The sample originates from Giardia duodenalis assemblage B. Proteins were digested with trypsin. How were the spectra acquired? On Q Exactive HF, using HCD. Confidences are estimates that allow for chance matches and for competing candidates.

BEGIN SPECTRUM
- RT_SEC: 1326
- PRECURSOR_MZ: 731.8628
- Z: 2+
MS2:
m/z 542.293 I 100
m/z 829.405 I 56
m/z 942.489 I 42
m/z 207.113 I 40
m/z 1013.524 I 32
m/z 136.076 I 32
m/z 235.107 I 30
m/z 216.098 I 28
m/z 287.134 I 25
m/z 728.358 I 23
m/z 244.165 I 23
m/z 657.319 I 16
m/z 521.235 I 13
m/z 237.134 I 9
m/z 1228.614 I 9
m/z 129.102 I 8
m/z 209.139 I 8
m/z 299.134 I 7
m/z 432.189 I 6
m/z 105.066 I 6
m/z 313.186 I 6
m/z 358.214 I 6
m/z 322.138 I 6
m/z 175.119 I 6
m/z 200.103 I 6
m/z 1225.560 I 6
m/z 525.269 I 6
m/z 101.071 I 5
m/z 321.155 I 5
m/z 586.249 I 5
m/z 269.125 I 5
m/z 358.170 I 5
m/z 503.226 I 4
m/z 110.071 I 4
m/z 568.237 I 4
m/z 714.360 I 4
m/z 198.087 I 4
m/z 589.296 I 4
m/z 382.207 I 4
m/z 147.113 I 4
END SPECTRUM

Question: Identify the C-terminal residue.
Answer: It is lysine (K).

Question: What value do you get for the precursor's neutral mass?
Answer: Applying (m/z − 1.00728) × 2 yields 1461.711 Da.

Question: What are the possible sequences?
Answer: AYSQALTADPSNPK, almost certain

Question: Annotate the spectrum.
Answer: {"imm. Q": 101.07, "y1-H2O+": 129.10, "imm. Y": 136.08, "y1+": 147.11, "internal-SQ-H2O": 198.09, "internal-QA": 200.10, "a2+": 207.11, "internal-SQ": 216.10, "b2+": 235.11, "y2+": 244.17, "internal-SQA-H2O": 269.13, "internal-SQA": 287.13, "internal-PSN": 299.13, "internal-QAL": 313.19, "b3+": 322.14, "b4-H2O+": 432.19, "b5-H2O+": 503.23, "b5+": 521.24, "y5-NH3+": 525.27, "y5+": 542.29, "y6+": 657.32, "y7+": 728.36, "y8+": 829.41, "y9+": 942.49, "y10+": 1013.52, "y12+": 1228.61}

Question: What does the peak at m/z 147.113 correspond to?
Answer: The ion y1+ accounts for m/z 147.113: the last residue (K), charge 1+.

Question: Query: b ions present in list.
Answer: b2, b3 and b5.

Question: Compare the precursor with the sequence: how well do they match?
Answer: Taking 731.8623 as the calculated m/z, the error equals +0.7 ppm.